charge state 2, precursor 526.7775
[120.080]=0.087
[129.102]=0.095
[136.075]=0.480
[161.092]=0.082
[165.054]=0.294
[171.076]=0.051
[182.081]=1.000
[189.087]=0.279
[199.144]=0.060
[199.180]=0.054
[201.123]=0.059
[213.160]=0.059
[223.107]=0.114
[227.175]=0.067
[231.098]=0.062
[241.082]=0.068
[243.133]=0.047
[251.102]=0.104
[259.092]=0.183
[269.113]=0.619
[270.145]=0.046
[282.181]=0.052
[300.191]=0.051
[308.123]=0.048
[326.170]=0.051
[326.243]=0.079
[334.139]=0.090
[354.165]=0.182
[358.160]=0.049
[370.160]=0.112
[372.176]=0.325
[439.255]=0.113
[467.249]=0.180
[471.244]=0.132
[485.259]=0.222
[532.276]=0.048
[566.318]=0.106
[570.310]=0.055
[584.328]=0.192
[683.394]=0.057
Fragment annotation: 182.081 is y1+ +Y | 269.113 is y2+ +S | 370.160 is y3+ +T | 259.092 is b2+ +EE | 372.176 is b3+ +L | 485.259 is b4+ +I | 584.328 is b5+ +V | 683.394 is b6+ +V | 251.102 is y2-H2O+ | 241.082 is b2-H2O+ | 354.165 is b3-H2O+ | 467.249 is b4-H2O+ | 566.318 is b5-H2O+ | 231.098 is a2+ | 161.092 is internal TS-CO | 171.076 is internal TS-H2O | 189.087 is internal TS | 199.144 is internal VV | 199.180 is internal LI-CO | 201.123 is internal VT | 213.160 is internal IV | 227.175 is internal LI | 243.133 is internal EL | 282.181 is internal VVT-H2O | 300.191 is internal VVT | 326.243 is internal LIV | 136.075 is imm. Y
Candidate peptides:
- EELIVVTSY (99%)
Molecular formula: C48H77N9O17 | Intensity explained: 80% | Protein: Serine/threonine-protein kinase 17A (STK17A, Q9UEE5) | Position in protein: 368-376 | Organism: Homo sapiens | Neutral mass: 1051.540 Da | Order not shown by the fragments: none

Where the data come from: The sample was prepared from Homo sapiens. Recorded for this sample: strain: LP-1; material: cell line MHC class I immunopeptides; extract: 50% acetonitrile C18 elution. Digestion enzyme: none used. Instrument: Q Exactive; fragmentation: HCD.